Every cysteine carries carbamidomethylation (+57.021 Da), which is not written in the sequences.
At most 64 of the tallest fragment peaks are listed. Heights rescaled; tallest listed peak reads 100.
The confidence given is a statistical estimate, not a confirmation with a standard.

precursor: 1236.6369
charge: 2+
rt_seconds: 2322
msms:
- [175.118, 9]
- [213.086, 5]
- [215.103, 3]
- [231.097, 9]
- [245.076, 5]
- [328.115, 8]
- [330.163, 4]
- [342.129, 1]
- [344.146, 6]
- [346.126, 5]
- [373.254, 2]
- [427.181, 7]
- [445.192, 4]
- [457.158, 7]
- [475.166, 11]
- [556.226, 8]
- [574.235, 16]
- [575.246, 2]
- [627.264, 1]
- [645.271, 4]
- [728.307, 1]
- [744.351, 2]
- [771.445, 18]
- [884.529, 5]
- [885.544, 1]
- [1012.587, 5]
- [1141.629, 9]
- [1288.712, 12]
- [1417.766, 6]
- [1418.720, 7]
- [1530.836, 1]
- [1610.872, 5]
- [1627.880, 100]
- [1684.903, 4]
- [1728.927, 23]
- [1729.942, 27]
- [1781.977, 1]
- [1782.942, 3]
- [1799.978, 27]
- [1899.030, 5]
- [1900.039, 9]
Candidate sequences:
1) VDETEVATPLEFEQLGQNVVVR: 99%
PTMs: none | Chemical formula: C108H174N28O38 | Theoretical neutral mass: 2471.2544 Da | Precursor mass error: +2.0 ppm | Backbone bonds with an ion: 15 of 21 | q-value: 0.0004 | From protein: Glucosidase II subunit alpha (LMXM_18_0090, E9ARE6) | Species: Leishmania mexicana | Neutral mass: 2471.259 Da
Identified fragments: 175.118 (y1) | 213.086 (internal ET-18) | 215.103 (b2) | 231.097 (internal ET) | 245.076 (internal DE) | 328.115 (internal DET-18) | 330.163 (internal TEV) | 344.146 (b3) | 346.126 (internal DET) | 373.254 (y3) | 427.181 (b4-18) | 445.192 (b4) | 475.166 (internal DETE) | 556.226 (b5-18) | 574.235 (b5) | 744.351 (b7) | 771.445 (y7) | 884.529 (y8) | 1012.587 (y9) | 1141.629 (y10) | 1288.712 (y11) | 1530.836 (y13) | 1610.872 (y14-17) | 1627.880 (y14) | 1728.927 (y15) | 1729.942 (y15 isotope) | 1781.977 (y16-18) | 1782.942 (y16-17) | 1799.978 (y16) | 1899.030 (y17) | 1900.039 (y17 isotope)

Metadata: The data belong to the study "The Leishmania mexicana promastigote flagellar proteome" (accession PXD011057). Sample source (organism): Leishmania mexicana MHOM/GT/2001/U1103. The peptides result from digestion with trypsin. For these measurements the instrument was Q Exactive.